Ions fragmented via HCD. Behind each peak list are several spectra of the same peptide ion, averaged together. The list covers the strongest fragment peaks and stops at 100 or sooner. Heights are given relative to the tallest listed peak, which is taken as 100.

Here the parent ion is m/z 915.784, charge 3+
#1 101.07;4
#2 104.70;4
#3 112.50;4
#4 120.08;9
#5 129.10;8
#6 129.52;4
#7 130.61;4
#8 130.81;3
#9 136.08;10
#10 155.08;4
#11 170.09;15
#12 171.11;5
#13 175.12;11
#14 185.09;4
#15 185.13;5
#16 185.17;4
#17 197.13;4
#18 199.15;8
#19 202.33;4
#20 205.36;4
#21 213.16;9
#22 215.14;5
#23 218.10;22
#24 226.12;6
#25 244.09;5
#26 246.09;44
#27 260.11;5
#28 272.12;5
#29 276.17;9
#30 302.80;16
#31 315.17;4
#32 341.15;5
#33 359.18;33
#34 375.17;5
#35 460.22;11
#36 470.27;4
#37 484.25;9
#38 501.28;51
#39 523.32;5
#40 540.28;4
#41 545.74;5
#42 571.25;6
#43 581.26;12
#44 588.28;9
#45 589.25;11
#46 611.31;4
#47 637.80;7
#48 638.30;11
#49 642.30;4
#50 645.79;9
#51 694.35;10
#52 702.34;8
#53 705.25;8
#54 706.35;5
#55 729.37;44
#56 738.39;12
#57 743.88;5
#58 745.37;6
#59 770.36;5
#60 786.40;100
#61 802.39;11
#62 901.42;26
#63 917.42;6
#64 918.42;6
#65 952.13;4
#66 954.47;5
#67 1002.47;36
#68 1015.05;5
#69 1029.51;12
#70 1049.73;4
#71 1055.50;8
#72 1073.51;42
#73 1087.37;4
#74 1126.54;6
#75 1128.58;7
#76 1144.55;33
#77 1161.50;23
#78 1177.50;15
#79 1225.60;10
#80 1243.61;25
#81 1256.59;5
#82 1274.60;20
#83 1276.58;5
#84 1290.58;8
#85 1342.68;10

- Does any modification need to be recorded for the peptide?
  Yes, this peptide has oxidation on L14.

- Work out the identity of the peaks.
  175.12 [y1+], 276.17 [y2+], 501.28 [y4+], 729.37 [y6+], 786.40 [y7+], 901.42 [y8+], 1002.47 [y9+], 1073.51 [y10+], 1144.55 [y11+], 1243.61 [y12+], 1342.68 [y13+], 246.09 [b2+], 359.18 [b3+], 460.22 [b4+], 588.28 [b6+], 918.42 [b9+], 1161.50 [b12+], 1274.60 [b13+], 484.25 [y4-NH3+], 1055.50 [y10-H2O+], 1126.54 [y11-H2O+], 1225.60 [y12-H2O+], 571.25 [b6-NH3+], 642.30 [b7-NH3+], 1256.59 [b13-H2O+], 218.10 [a2+], 155.08 [int GP], 171.11 [int VA], 185.13 [int AI], 197.13 [int IT-H2O], 199.15 [int VV], 215.14 [int IT], 226.12 [int PQ], 244.09 [int DGA], 260.11 [int QM], 101.07 [imm(Q)]

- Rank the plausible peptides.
  NMITGAAQMDGAIL(+15.99)VVAATDGPMPQTR
Conf.: near certain

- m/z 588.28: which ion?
  Ion b6+ is the peak at m/z 588.28: the first 6 residues (NMITGA), charge 1+.

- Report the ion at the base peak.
  m/z 786.40 is due to y7+, that is, the last 7 residues (GPMPQTR), charge 1+.

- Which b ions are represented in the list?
  b2, b3, b4, b6, b9, b12 and b13.

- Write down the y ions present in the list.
  y1, y2, y4, y6, y7, y8, y9, y10, y11, y12 and y13.